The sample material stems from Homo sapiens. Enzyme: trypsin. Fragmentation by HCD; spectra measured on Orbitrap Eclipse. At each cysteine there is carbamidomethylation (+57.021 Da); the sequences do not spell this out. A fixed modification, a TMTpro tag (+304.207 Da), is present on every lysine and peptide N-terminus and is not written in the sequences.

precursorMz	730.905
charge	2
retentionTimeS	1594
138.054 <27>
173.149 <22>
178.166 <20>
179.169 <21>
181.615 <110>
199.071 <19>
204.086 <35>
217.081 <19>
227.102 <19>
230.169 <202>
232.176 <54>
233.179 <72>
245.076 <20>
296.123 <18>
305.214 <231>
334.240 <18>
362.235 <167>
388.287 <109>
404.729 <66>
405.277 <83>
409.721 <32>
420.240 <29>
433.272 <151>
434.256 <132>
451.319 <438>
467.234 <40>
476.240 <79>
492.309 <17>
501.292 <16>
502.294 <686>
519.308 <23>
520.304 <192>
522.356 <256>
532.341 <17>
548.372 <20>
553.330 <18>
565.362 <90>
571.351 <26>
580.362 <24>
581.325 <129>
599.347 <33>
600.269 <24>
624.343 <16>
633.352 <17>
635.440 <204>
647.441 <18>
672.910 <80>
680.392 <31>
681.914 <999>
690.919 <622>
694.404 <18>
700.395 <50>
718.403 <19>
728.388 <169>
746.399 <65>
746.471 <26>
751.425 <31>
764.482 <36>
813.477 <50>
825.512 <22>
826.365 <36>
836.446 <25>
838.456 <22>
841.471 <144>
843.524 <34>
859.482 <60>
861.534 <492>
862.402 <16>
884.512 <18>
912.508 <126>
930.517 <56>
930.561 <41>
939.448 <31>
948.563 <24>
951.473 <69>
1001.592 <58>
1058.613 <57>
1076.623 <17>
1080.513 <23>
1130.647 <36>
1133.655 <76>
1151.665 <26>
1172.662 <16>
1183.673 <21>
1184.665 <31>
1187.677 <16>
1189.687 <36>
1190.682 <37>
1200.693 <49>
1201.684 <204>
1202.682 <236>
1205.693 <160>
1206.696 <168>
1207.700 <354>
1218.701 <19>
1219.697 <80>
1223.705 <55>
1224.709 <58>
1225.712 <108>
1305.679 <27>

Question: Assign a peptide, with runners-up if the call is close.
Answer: GAS[Phospho]PELAK
Est. probability: 0.99

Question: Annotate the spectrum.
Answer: 451.319 [y1]; 522.356 [y2]; 635.440 [y3]; 764.482 [y4]; 861.534 [y5]; 362.235 [b1]; 433.272 [b2]; 600.269 [b3]; 826.365 [b5]; 939.448 [b6]; 746.471 [y4-H2O]; 843.524 [y5-H2O]; 930.561 [y6-H3PO4]; 1001.592 [y7-H3PO4]; 502.294 [b3-H3PO4]; 599.347 [b4-H3PO4]; 728.388 [b5-H3PO4]; 841.471 [b6-H3PO4]; 912.508 [b7-H3PO4]; 334.240 [a1]; 405.277 [a2]; 681.914 [p-H3PO4(2+)]; 227.102 [int(PE)]; 305.214 [whole tag]

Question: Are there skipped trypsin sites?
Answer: There are none.

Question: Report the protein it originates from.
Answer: Actin filament-associated protein 1-like 1 (AFAP1L1, Q8TED9), residues 96 to 103.

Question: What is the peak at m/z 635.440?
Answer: Identity of m/z 635.440: y3 - the last 3 residues (LAK), charge 1+.

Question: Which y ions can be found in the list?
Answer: y1, y2, y3, y4 and y5.